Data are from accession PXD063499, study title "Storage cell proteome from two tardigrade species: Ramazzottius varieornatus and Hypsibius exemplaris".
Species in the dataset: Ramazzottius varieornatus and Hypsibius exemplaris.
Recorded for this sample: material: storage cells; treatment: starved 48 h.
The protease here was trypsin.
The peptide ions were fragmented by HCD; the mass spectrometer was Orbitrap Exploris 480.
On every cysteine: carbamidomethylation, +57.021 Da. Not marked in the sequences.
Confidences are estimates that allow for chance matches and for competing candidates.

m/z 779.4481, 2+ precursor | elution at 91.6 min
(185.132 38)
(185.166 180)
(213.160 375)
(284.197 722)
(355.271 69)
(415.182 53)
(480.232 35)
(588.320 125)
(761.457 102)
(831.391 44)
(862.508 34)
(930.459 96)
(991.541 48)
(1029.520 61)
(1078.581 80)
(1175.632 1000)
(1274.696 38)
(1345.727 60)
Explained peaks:
  761.457 y7
  862.508 y8 +T
  991.541 y9 +E
  1078.581 y10 +S
  1175.632 y11 +P
  588.320 y11²⁺
  1274.696 y12 +V
  1345.727 y13 +A
  213.160 b2 +VL
  284.197 b3 +A
  185.166 a2
  415.182 int PSET
Candidate peptides:
  VLAVPSETPFTAVVK - 0.99
Modifications: none
Elemental formula: C73H120N16O21
Monoisotopic mass: 1556.8814 Da
Backbone bonds with an ion: 7 of 14
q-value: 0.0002
Organism: Ramazzottius varieornatus
Measured neutral mass: 1556.882 Da
Order taken from the database: V1-L2, P9-K15